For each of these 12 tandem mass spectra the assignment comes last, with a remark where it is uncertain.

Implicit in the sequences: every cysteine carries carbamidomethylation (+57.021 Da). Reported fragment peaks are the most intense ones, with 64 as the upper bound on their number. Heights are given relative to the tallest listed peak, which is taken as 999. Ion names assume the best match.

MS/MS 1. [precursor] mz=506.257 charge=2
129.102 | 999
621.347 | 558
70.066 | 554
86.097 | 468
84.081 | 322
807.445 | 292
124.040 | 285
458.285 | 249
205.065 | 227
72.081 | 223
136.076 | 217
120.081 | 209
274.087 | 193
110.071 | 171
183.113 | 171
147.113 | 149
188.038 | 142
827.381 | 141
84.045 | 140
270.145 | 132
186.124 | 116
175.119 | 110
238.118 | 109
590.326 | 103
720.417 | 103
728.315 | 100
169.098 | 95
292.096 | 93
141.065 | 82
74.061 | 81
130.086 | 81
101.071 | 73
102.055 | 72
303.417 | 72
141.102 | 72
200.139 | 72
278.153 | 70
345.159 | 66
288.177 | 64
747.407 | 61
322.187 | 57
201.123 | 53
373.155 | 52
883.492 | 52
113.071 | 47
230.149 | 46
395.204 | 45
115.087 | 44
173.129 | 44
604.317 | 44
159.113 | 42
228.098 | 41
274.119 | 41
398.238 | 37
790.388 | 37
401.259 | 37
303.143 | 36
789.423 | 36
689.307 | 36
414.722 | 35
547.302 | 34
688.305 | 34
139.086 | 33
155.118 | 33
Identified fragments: none made
Candidates: unknown
Measured neutral mass: 1010.499 Da

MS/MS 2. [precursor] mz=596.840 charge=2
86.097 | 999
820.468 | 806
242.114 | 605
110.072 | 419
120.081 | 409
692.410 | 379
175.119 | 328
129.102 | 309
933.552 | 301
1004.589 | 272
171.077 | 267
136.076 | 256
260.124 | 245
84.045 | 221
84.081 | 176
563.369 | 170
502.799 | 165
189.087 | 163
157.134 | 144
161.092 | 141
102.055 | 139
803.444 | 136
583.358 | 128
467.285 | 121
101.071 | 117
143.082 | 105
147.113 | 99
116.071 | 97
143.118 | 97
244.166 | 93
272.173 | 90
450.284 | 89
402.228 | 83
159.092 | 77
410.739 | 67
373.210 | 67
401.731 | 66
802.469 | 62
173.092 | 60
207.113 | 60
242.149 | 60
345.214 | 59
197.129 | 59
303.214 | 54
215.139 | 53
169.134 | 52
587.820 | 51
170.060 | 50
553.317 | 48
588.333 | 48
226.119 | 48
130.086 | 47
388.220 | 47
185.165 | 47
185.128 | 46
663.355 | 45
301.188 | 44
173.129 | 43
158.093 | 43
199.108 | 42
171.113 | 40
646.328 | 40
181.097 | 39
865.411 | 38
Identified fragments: none made
Candidates: unknown
Measured neutral mass: 1191.665 Da

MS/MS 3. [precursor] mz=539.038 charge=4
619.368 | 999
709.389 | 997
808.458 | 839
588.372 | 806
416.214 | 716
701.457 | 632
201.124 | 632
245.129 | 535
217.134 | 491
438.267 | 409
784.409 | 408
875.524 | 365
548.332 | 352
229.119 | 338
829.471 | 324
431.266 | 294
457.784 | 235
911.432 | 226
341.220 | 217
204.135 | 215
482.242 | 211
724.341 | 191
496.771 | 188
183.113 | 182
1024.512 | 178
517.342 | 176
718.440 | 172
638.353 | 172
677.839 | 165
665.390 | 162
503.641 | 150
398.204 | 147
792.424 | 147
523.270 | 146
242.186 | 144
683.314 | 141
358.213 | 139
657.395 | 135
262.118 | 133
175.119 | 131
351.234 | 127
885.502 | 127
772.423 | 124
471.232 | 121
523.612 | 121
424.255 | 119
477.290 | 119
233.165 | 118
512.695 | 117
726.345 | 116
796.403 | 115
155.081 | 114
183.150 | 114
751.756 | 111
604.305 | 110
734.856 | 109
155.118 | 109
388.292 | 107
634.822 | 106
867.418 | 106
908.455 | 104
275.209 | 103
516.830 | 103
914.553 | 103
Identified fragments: none made
Candidates: no confident match
Measured neutral mass: 2152.123 Da

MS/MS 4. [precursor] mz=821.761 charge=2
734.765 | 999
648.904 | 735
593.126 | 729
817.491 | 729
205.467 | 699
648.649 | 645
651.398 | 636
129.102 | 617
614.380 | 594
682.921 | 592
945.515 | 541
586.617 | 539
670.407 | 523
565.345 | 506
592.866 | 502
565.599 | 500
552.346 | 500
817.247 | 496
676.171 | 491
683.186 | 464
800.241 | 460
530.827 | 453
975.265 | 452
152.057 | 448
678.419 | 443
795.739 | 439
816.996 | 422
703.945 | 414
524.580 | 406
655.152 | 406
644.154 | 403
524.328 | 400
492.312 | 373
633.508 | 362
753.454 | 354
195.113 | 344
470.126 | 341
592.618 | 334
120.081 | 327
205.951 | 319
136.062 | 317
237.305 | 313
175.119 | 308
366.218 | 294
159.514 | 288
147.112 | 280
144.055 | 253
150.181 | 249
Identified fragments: none made
Candidates: no peptide assigned
Measured neutral mass: 1641.507 Da

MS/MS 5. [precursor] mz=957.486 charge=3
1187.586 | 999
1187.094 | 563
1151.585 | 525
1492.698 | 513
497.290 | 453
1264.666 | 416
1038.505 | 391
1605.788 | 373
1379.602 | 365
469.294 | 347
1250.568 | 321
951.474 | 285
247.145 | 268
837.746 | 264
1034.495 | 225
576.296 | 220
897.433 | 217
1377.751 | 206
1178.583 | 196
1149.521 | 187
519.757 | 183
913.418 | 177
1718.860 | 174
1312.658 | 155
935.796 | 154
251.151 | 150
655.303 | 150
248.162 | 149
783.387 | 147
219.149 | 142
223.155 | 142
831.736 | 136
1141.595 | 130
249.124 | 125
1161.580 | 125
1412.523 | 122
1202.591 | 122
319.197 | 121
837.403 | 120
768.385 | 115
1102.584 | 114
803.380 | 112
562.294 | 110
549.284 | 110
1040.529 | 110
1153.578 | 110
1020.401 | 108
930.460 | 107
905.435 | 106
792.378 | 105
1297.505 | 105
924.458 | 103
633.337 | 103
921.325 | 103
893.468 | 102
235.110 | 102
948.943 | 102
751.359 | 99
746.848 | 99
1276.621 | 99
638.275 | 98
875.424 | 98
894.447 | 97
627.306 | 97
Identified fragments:
248.162	y2
319.197	y3
549.284	y5
783.387	y7
897.433	y8
1034.495	y9
1149.521	y10
1250.568	y11
1379.602	y12
1492.698	y13
746.848	y13 2+
1605.788	y14
803.380	y14 2+
1718.860	y15
1187.094	y21 2+
247.145	b2
497.290	b4
924.458	b8
1038.505	b9
519.757	b9 2+
1151.585	b10
576.296	b10 2+
1264.666	b11
1377.751	b12
1178.583	y21-NH3 2+
1202.591	b21-H2O 2+
219.149	a2
469.294	a4
951.474	precursor-NH3 3+
223.155	internal IH-CO
235.110	internal AY
251.151	internal IH
655.303	internal PESNNL
1187.586	y21 2+ M+1
Candidates:
1. FVIHPESNNLIIIETDHNAYTEATK as its M+1 isotope	90%
Mods: none
Intensity explained: 72%
Measured neutral mass: 2869.436 Da (M+1 peak)

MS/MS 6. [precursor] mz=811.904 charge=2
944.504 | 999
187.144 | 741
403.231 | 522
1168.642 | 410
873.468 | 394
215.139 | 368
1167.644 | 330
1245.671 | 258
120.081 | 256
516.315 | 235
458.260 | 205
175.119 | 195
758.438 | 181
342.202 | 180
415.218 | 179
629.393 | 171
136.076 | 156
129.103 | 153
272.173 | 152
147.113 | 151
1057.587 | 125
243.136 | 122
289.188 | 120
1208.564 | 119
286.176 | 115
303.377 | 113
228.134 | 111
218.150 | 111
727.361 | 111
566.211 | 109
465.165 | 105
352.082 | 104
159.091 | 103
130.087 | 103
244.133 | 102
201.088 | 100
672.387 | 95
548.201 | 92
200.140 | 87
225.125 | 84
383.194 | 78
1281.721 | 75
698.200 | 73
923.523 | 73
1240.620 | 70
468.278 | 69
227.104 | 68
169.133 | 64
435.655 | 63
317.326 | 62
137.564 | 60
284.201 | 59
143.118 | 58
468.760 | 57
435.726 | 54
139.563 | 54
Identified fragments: none made
Candidates: no reliable match
Measured neutral mass: 1621.793 Da

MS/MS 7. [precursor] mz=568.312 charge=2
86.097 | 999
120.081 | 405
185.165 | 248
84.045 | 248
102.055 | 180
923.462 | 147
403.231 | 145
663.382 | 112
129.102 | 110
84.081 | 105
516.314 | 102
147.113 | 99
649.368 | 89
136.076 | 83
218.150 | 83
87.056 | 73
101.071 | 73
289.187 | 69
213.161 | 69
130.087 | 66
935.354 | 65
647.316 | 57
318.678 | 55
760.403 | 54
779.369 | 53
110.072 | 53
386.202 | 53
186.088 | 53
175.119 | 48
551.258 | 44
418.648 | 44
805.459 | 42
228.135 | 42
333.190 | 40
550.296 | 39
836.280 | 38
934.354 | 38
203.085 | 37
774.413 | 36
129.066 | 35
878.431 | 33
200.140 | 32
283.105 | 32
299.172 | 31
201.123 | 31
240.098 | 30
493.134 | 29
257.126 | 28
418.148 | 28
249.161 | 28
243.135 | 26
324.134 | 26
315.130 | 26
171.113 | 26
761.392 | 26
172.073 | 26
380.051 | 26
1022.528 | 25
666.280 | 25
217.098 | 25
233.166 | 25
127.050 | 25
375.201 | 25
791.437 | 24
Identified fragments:
147.113	y1
333.190	y2
647.316	y5
760.403	y6
923.462	y7
1022.528	y8
213.161	b2
129.102	y1-H2O
130.087	y1-NH3
185.165	a2
315.130	internal NEA
84.045	Imm-E-H2O
84.081	Imm-K-NH3
86.097	Imm-L/I
87.056	Imm-N
102.055	Imm-E
136.076	Imm-Y
Candidates:
1. LVYLNEAWK	90%
Mods: none
Intensity explained: 52%
Measured neutral mass: 1134.609 Da

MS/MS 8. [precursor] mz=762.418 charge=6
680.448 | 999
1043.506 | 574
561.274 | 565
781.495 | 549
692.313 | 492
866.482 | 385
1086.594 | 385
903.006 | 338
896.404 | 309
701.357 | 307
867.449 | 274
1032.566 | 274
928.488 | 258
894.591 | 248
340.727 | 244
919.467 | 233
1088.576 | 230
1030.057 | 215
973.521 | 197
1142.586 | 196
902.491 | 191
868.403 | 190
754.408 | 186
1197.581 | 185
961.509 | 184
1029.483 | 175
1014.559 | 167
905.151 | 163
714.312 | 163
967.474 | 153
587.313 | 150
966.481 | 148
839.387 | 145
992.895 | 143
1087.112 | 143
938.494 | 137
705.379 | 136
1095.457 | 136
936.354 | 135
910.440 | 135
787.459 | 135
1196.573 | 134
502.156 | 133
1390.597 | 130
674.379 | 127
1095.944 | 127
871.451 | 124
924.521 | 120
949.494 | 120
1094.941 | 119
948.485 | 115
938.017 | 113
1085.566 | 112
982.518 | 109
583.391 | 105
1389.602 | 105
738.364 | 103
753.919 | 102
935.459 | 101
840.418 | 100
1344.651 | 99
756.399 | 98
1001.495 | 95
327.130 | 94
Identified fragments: none made
Candidates: no confident match
Measured neutral mass: 4568.464 Da

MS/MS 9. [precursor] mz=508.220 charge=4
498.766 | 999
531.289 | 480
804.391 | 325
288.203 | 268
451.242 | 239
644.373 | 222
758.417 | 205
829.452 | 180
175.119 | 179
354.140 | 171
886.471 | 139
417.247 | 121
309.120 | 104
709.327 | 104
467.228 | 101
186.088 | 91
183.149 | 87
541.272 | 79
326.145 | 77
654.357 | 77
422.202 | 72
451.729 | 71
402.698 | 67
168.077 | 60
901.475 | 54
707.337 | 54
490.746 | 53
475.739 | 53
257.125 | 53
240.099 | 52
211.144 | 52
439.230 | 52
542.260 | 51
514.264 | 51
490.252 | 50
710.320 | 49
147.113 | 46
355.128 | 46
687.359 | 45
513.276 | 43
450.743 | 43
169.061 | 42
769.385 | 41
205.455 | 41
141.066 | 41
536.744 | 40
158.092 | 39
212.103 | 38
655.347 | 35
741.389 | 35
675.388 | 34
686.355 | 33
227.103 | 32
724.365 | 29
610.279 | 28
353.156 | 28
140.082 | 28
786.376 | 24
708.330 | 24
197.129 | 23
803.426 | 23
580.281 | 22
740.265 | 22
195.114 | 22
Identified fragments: none made
Candidates: none found
Measured neutral mass: 2028.851 Da

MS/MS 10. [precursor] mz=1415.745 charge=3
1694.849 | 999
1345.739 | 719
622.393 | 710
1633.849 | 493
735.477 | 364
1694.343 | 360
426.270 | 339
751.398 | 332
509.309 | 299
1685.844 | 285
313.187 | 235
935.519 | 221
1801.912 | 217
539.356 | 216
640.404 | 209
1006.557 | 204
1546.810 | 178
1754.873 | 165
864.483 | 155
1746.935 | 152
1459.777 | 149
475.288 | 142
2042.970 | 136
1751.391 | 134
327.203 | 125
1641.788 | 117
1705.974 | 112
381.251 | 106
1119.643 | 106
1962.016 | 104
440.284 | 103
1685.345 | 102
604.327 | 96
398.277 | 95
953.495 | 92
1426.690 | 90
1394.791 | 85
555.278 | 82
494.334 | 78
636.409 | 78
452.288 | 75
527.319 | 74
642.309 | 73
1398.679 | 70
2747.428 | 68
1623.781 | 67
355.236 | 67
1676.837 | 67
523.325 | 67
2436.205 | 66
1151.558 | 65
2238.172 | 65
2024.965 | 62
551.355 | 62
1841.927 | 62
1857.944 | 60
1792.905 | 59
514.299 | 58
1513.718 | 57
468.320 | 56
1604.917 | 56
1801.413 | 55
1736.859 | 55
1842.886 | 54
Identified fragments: none made
Candidates: no reliable match
Measured neutral mass: 4244.213 Da

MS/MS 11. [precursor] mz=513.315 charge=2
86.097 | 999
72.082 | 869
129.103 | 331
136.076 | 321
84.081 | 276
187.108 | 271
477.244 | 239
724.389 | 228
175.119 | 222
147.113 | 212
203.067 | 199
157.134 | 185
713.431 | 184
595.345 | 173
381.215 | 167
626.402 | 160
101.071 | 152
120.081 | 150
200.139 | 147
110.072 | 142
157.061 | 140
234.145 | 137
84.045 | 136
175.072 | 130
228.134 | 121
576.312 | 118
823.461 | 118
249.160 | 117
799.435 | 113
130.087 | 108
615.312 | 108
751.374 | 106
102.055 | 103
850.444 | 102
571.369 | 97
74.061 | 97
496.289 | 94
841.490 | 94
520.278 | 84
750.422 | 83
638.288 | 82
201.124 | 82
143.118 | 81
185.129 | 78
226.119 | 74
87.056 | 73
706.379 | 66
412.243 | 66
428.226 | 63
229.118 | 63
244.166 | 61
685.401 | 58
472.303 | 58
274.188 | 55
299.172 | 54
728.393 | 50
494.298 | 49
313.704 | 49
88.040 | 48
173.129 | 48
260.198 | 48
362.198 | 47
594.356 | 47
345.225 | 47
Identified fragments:
175.119	y1
345.225	y3
626.402	y6
313.704	y6 2+
713.431	y7
841.490	y8
185.129	b2
412.243	y8-H2O 2+
157.134	a2
84.045	Imm-Q-NH3
86.097	Imm-L/I
101.071	Imm-Q
Candidates:
1. ALQSPALGLR	65%
Measured neutral mass: 1024.615 Da

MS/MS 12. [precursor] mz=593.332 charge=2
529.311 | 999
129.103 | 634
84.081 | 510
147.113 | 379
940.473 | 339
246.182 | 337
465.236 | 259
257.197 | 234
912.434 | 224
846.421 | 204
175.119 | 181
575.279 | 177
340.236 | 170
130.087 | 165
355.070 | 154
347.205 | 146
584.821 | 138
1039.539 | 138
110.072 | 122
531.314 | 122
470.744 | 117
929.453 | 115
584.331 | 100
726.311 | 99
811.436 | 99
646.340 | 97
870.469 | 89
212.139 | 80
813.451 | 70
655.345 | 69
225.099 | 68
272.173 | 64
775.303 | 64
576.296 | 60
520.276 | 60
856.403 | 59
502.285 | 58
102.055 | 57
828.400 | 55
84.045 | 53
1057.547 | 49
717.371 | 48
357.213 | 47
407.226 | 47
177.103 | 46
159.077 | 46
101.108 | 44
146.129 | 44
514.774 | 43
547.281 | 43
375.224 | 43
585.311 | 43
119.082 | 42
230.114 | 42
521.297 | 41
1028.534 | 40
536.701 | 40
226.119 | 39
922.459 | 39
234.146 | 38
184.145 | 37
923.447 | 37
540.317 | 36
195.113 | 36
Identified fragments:
147.113	y1
246.182	y2
375.224	y3
929.453	y8
465.236	y8 2+
1057.547	y9
257.197	b2
811.436	b7
940.473	b8
470.744	b8 2+
1039.539	b9
520.276	b9 2+
129.103	y1-H2O
130.087	y1-NH3
357.213	y3-H2O
912.434	y8-NH3
922.459	b8-H2O
923.447	b8-NH3
101.108	a1
584.331	precursor-H2O 2+
584.821	precursor-NH3 2+
84.045	Imm-E-H2O
84.081	Imm-K-NH3
102.055	Imm-E
Candidates:
1. KKNDPIDEVK	65%
Measured neutral mass: 1184.649 Da

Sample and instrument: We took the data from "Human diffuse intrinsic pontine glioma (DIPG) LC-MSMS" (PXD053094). Source organism: Homo sapiens. Protease: trypsin. These are HCD spectra acquired on Q Exactive HF.